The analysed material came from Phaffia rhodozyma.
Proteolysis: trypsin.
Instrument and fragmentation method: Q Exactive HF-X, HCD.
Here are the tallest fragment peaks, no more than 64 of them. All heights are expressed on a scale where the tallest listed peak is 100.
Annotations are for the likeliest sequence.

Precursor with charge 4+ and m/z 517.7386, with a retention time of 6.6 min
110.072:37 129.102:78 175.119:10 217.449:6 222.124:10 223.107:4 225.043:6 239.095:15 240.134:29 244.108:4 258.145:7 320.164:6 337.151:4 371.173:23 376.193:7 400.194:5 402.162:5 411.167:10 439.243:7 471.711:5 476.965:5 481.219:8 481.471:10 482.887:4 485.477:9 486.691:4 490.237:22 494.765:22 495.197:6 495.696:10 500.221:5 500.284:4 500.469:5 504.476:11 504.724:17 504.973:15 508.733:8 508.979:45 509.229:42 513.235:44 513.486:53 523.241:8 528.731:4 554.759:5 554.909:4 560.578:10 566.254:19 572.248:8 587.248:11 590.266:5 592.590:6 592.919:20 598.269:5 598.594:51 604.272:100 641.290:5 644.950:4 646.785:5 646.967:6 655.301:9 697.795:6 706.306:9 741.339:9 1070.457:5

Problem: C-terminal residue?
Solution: R (arginine).

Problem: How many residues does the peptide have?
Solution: A total of 18 residues.

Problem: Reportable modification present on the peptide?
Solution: Negative.

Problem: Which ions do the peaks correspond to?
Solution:
* 175.119 = y1 +R
* 376.193 = y3 +NS
* 490.237 = y4 +N
* 741.339 = y6 +HN
* 371.173 = y6²⁺
* 471.711 = y8²⁺ +SN
* 528.731 = y9²⁺ +N
* 572.248 = y10²⁺ +S
* 706.306 = y13²⁺ +PGN
* 523.241 = y14³⁺ +R
* 566.254 = y15³⁺ +E
* 646.967 = y17³⁺ +KN
* 485.477 = y17⁴⁺
* 258.145 = b2 +EK
* 587.248 = y5-NH3
* 697.795 = y13-NH3²⁺
* 240.134 = b2-H2O
* 320.164 = b5-H2O²⁺
* 554.759 = b10-H2O²⁺
* 655.301 = b12-H2O²⁺
* 513.235 = parent-H2O⁴⁺
* 513.486 = parent-NH3⁴⁺
* 400.194 = internal NER
* 110.072 = imm(H)

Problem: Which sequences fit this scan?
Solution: EKNERPGNSNSNHNNNSR
P(correct): 99%